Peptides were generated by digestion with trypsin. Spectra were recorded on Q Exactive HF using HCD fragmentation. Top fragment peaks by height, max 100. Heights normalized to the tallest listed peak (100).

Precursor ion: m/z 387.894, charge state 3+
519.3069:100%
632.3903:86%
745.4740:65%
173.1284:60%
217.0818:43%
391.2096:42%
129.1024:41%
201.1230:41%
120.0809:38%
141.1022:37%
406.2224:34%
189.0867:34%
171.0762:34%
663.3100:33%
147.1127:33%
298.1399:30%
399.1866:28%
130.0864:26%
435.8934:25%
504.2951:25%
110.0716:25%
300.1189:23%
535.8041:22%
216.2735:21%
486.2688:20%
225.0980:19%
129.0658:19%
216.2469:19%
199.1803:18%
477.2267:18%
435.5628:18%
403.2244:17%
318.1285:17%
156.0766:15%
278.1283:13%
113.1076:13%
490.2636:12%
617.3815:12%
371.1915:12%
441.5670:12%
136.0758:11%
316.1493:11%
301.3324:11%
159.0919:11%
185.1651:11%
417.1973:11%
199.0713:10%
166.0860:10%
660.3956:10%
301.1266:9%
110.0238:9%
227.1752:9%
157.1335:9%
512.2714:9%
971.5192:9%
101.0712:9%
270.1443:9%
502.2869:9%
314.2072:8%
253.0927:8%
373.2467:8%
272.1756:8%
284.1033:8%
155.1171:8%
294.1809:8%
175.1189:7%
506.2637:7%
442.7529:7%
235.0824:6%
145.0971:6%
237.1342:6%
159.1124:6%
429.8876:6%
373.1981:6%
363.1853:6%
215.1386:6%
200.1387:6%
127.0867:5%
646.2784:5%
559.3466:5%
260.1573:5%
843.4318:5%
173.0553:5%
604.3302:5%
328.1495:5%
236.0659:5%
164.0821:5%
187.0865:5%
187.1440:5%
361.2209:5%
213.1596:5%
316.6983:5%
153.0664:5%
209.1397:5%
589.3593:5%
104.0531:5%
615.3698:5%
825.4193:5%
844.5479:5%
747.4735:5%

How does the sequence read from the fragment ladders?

Precursor m/z 387.894, charge 3+, neutral mass 1160.660 Da.

y series | from C-terminus | start H2O + H+ (19.018):
y1 147.1127: +128.0949 = K
y3 406.2224: +259.1097 = possibly C + R, or M + Q
y4 519.3069: +113.0845 = L/I
y5 632.3903: +113.0834 = L/I
y6 745.4740: +113.0837 = L/I
y7 844.5479: +99.0739 = V
From the final y ion to the whole peptide (MH+): 317.12 = possibly M + W

For the b series, read from the N-terminus and start from a proton (1.007):
b2 217.0818: +216.0745 = possibly C + L/I, or D + T, or E + S
b3 318.1285: +101.0467 = T
b4 417.1973: +99.0688 = V

These singly charged ions give only part of the sequence: {216.0745}TVLLL{259.1097}K. Leu and Ile weigh the same, so both are written L.

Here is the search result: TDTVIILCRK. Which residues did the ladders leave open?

216.0745: TD, 216.075 by calculation
259.1097: CR, 259.110 by calculation
Whole peptide: calculated 1160.659 Da, measured 1160.660.

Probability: 0.99
Identified fragments: y4 at 519.31, y5 at 632.39, y6 at 745.47, b2 at 217.08, y1-H2O at 129.10, y3 at 406.22, a2 at 189.09, y1 at 147.11, internal DTV-H2O at 298.14, b4-H2O at 399.19, y1-NH3 at 130.09, b3-H2O at 300.12, b3 at 318.13, internal DTV at 316.15, b4 at 417.20, b2-H2O at 199.07, b5-H2O at 512.27, internal TVI at 314.21, internal LCR at 373.20, y4²⁺ at 260.16, y5²⁺ at 316.70, y5-NH3 at 615.37, y7 at 844.55